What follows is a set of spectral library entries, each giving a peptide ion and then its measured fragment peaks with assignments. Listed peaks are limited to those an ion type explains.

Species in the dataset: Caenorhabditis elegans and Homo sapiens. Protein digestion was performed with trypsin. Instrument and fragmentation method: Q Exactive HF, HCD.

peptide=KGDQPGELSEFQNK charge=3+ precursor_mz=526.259
ion 120.081: 510 imm. F
ion 129.102: 554 y1-H2O
ion 130.086: 153 y1-NH3
ion 147.112: 250 y1
ion 155.081: 81 internal PG
ion 173.128: 113 internal LS-CO
ion 187.071: 110 internal GE
ion 189.086: 128 internal SE-CO
ion 195.112: 89 y3²⁺
ion 201.124: 98 internal LS
ion 217.082: 320 internal SE
ion 226.119: 128 internal QP
ion 244.129: 88 y2-NH3
ion 261.155: 599 y2
ion 263.634: 151 b5²⁺
ion 276.134: 227 internal FQ
ion 284.124: 388 b3-NH3
ion 301.151: 123 b3
ion 371.202: 174 y3-H2O
ion 372.187: 212 y3-NH3
ion 389.215: 151 y3
ion 412.180: 321 b4-NH3
ion 429.210: 596 b4
ion 536.283: 606 y4
ion 566.255: 127 b6-NH3
ion 583.284: 335 b6
ion 665.325: 223 y5
ion 712.325: 999 b7
ion 752.355: 593 y6
ion 865.435: 94 y7
Match confidence: 99%

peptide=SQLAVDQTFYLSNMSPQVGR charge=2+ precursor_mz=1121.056
ion 171.113: 65 internal AV
ion 175.119: 150 y1
ion 185.129: 132 internal LA
ion 200.140: 77 internal QV-CO
ion 216.098: 999 b2
ion 226.118: 83 internal PQ
ion 228.134: 85 internal QV
ion 232.141: 324 y2
ion 242.150: 73 internal QL
ion 244.093: 68 internal DQ
ion 329.182: 696 b3
ion 331.209: 89 y3
ion 382.210: 112 b4-H2O
ion 383.190: 95 b4-NH3
ion 399.227: 70 internal LAVD
ion 400.220: 484 b4
ion 499.288: 127 b5
ion 539.292: 80 y5-NH3
ion 556.322: 660 y5
ion 643.357: 327 y6
ion 774.394: 139 y7
ion 888.440: 222 y8
ion 975.470: 602 y9
ion 1088.551: 403 y10
ion 1251.617: 480 y11
ion 1398.686: 415 y12
ion 1499.735: 349 y13
ion 1610.767: 107 y14-NH3
ion 1627.789: 232 y14
ion 1742.823: 545 y15
ion 1841.896: 212 y16
ion 1912.934: 132 y17
Match confidence: 99%

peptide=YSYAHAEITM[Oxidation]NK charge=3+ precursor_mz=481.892
ion 110.072: 189 imm. H
ion 129.102: 248 y1-H2O
ion 130.087: 57 y1-NH3
ion 136.076: 999 imm. Y
ion 147.113: 93 y1
ion 181.109: 37 internal AH-CO
ion 209.105: 81 internal AH
ion 223.108: 190 a2
ion 251.103: 69 b2
ion 261.156: 61 y2
ion 372.168: 33 internal YAH
ion 448.233: 42 y8-CH4SO²⁺
ion 480.234: 86 y8²⁺
ion 509.238: 42 y4
ion 515.755: 31 y9²⁺
ion 758.406: 52 y7-CH4SO
ion 822.407: 56 y7
Match confidence: 99%